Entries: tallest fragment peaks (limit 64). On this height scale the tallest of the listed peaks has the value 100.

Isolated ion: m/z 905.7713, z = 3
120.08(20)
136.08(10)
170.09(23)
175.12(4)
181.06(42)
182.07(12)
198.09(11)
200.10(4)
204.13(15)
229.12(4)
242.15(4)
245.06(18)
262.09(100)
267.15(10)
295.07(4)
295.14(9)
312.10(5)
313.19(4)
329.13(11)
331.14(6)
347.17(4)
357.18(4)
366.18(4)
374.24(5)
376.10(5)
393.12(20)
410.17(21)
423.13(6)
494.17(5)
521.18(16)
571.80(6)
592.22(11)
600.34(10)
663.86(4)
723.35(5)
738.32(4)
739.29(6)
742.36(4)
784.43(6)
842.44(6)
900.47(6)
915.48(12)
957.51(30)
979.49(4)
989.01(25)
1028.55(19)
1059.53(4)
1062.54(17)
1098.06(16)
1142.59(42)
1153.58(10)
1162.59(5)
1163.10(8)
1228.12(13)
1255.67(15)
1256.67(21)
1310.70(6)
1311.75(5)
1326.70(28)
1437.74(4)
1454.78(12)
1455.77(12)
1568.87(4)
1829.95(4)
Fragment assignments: 120.08 -> imm. F, 198.09 -> b2-CH4SO, 200.10 -> QA internal, 204.13 -> y2, 229.12 -> DL internal, 242.15 -> LQ internal, 245.06 -> b2-NH3, 262.09 -> b2, 267.15 -> FF-CO internal, 295.14 -> FF internal, 313.19 -> LQA internal, 329.13 -> b3-CH4SO, 331.14 -> MQA internal, 347.17 -> QAF internal, 357.18 -> DLQ internal, 366.18 -> AFF internal, 374.24 -> y4, 376.10 -> b3-NH3, 393.12 -> b3, 410.17 -> FFD internal, 521.18 -> b4, 571.80 -> y12^2+, 592.22 -> b5, 600.34 -> y6, 663.86 -> y14^2+, 739.29 -> b6, 784.43 -> y16^2+, 915.48 -> y18^2+, 957.51 -> y10, 989.01 -> y19^2+, 1028.55 -> y11, 1062.54 -> y20^2+, 1098.06 -> y21^2+, 1142.59 -> y12, 1153.58 -> y22-NH3^2+, 1255.67 -> y13, 1256.67 -> y13 isotope, 1326.70 -> y14, 1437.74 -> y15-NH3, 1454.78 -> y15, 1455.77 -> y15 isotope, 1829.95 -> y18
Best candidate: NM(ox)MQAFFFDLQAINAGGSRPEGIGK - 99%
Chemical formula: C119H183N33O36S2 | Precursor error: -0.9 ppm | Bonds covered: 16 of 24 | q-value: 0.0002 | Protein match: Fatty acid oxidation complex subunit alpha (fadJ, A0A045IX35) | Taxon: Mycobacterium tuberculosis | Observed mass: 2714.292 Da | Order not fixed by the main ion series: N1-M2, F8-D9, G16-R19, P20-E21, G22-I23, G24-K25

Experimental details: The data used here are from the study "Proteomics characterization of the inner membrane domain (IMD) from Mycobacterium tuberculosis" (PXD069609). Sample source (organism): Mycobacterium tuberculosis TBR27. Recorded for this sample: material: inner membrane domain fraction; medium: Middlebrook 7H9 with OADC. Cleavage enzyme: trypsin. Run on Q Exactive.